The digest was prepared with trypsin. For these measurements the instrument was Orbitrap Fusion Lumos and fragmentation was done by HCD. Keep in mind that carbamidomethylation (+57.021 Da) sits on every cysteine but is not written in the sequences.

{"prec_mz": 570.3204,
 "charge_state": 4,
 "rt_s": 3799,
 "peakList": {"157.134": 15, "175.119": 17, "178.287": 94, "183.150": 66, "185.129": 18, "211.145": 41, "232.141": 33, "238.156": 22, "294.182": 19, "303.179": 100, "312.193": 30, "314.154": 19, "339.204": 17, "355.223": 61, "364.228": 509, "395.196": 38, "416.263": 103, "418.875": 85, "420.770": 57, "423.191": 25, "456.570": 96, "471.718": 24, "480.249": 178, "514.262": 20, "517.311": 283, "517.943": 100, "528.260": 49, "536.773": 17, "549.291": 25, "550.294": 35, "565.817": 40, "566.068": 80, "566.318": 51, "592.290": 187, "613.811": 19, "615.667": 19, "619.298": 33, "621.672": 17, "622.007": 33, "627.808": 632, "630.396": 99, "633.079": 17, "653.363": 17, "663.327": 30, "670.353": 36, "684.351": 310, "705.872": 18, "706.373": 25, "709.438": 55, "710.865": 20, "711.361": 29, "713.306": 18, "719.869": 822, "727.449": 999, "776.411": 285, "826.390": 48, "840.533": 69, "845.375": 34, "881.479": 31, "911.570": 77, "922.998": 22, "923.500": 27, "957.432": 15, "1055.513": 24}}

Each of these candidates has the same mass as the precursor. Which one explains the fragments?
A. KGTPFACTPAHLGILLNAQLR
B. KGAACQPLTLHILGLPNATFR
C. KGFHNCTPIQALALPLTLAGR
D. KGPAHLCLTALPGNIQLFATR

C

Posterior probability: 99%
Ion assignments:
157.134: AL-CO internal
175.119: y1
183.150: PI-CO internal
185.129: AL internal
211.145: PI internal
232.141: y2
294.182: TPI-H2O internal
303.179: y3
312.193: TPI internal
339.204: PIQ internal
355.223: y7-H2O^2+
364.228: y7^2+
395.196: b10^3+
416.263: y4
418.875: b11^3+
420.770: y8^2+
423.191: b7^2+
456.570: b12^3+
471.718: b8^2+
480.249: b13^3+
517.311: y5
517.943: b14^3+
528.260: b9^2+
550.294: b15^3+
565.817: p-H2O^4+
566.068: p-NH3^4+
566.318: p-NH3^4+ isotope
592.290: b10^2+
619.298: b11-NH3^2+
621.672: b17^3+
622.007: b17^3+ isotope
627.808: b11^2+
630.396: y6
684.351: b12^2+
709.438: y7-H2O
710.865: b13-H2O^2+
711.361: b13-NH3^2+
719.869: b13^2+
727.449: y7
776.411: b14^2+
840.533: y8
845.375: b7
881.479: b16^2+
911.570: y9
922.998: b17-H2O^2+
923.500: b17-H2O^2+ isotope
1055.513: b9